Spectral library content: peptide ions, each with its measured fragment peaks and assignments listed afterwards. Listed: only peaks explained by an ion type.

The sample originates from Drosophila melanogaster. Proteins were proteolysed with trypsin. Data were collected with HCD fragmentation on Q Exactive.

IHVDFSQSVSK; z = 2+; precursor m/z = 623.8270
```
101.0714[311] (Q immonium)
110.0716[571] (H immonium)
120.0810[999] (F immonium)
129.1023[628] (y_1-H2O)
130.0863[190] (y_1-NH3)
147.1127[374] (y_1)
223.1556[182] (a_2)
234.1449[368] (y_2)
251.1502[628] (b_2)
350.2188[104] (b_3)
420.2431[69] (y_4)
567.2833[210] (y_10²⁺)
782.4047[80] (y_7)
897.4313[239] (y_8)
996.4987[325] (y_9)
```
Estimated confidence: 99%